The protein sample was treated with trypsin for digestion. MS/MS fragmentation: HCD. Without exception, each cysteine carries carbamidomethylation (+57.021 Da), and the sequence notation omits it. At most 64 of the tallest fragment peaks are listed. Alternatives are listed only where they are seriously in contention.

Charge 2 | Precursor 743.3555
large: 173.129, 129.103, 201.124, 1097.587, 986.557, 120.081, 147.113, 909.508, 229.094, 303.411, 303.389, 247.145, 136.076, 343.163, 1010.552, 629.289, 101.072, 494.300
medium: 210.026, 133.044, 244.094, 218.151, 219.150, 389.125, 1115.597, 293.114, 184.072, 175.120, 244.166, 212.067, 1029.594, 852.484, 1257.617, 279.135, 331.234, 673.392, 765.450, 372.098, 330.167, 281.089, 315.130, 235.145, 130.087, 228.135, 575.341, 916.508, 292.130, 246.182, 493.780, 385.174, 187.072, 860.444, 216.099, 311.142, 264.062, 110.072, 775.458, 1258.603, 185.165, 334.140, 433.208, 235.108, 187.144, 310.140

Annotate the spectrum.
147.113 = y1 | 218.151 = y2 | 331.234 = y3 | 494.300 = y4 | 765.450 = y7 | 852.484 = y8 | 909.508 = y9 | 1010.552 = y10 | 1097.587 = y11 | 1257.617 = y12 | 229.094 = b2 | 389.125 = b3 | 129.103 = y1-H2O | 130.087 = y1-NH3 | 201.124 = y2-NH3 | 212.067 = b2-NH3 | 372.098 = b3-NH3 | 133.044 = Imm-C(cam) | 136.076 = Imm-Y

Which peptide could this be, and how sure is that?
NNCSTGSSALYLAK
Confidence: 99%

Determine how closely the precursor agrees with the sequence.
theoretical_mz=743.3537; error=+2.4 ppm.

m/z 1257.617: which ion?
The signal at m/z 1257.617 corresponds to y12, namely the last 12 residues (CSTGSSALYLAK), charge 1+.

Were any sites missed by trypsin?
There are none.

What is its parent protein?
Sterol carrier protein 2 (ScpX, Q9VJ43), residues 83 to 96; it is shared, with other genes numbering 1.